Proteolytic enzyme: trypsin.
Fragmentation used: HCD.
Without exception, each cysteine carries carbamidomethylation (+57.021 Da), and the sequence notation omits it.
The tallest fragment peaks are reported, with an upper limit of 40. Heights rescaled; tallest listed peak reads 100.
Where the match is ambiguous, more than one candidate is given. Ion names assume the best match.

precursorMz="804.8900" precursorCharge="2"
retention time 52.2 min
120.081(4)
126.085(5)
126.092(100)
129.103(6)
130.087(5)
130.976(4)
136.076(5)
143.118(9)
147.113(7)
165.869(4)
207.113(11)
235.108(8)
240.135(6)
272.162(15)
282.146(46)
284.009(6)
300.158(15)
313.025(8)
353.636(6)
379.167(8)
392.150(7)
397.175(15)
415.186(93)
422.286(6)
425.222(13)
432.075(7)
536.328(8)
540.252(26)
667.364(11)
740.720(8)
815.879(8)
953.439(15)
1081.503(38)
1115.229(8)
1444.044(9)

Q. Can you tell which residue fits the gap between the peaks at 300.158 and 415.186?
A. The residue matching the gap of 115.028 is aspartate (D), residue mass 115.027.

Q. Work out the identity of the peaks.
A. 147.113 = y1 +K, 425.222 = y3 +FM, 540.252 = y4 +D, 953.439 = y8, 1081.503 = y10 +GA, 300.158 = b2 +(+42.01)-KE, 415.186 = b3 +D, 129.103 = y1-H2O, 130.087 = y1-NH3, 282.146 = b2-H2O, 397.175 = b3-H2O, 143.118 = a1, 272.162 = a2, 120.081 = Imm-F

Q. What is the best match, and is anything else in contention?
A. (+42.01)-KEDLGAGNLEDFMK
Est. probability: 90%
Other possibilities: n/a

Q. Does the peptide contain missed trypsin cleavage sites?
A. Missed after K1; count 1.

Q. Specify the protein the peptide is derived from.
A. GTPase IMAP family member 8 (GIMAP8, Q8ND71), residues 567 to 580.

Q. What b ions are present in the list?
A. b2 and b3.

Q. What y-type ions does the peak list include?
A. y1, y3, y4, y8 and y10.